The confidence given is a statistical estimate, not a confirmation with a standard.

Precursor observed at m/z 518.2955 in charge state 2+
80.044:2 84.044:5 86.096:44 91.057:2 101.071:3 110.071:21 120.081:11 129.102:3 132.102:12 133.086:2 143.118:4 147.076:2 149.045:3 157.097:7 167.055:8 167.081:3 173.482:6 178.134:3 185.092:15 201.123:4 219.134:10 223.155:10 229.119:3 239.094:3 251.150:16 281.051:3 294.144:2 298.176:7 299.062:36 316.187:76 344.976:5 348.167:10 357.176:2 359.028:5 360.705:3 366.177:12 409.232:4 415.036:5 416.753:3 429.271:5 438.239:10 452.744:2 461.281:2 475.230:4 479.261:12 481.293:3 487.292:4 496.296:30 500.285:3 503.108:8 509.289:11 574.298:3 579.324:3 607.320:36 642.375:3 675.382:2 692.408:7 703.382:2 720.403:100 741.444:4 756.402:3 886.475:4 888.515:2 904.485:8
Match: HLDLQLPSL
Estimated probability: 99%
PTMs: none; Elemental formula: C47H78N12O14; Calculated monoisotopic mass: 1034.5760 Da; Precursor mass error: +0.4 ppm; Bond coverage: 7 of 8; Observed mass: 1034.576 Da; Order not shown by the fragments: H1-L2
Fragment ions:
* 84.04 = imm. Q-17
* 86.10 = imm. L/I
* 101.07 = imm. Q
* 110.07 = imm. H
* 132.10 = y1
* 157.10 = int. PS-28
* 167.08 = int. PS-18
* 185.09 = int. PS
* 201.12 = y2-18
* 219.13 = y2
* 223.16 = a2
* 229.12 = int. LD
* 251.15 = b2
* 298.18 = y3-18
* 316.19 = y3
* 348.17 = b3-18
* 357.18 = int. DLQ
* 360.71 = b6(2+)
* 366.18 = b3
* 409.23 = b7(2+)
* 429.27 = y4
* 452.74 = b8(2+)
* 479.26 = b4
* 509.29 = prec-18(2+)
* 579.32 = a5
* 607.32 = b5
* 692.41 = a6
* 703.38 = b6-17
* 720.40 = b6
* 886.48 = b8-18
* 904.49 = b8

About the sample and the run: The biological source of the sample is Homo sapiens. Recorded for this sample: run type: fraction series; strain: SK-N-MC expressing HLA-A*02:01; material: cells; health: Ewing sarcoma; treatment: interferon gamma; dose: 100 IU/mL; time: 24 h; extract: HLA class I peptides (bb7.2 immunoprecipitation); fraction: 2. Enzyme field: none; sample not digested. MS2 spectra: HCD, acquired on Orbitrap Fusion.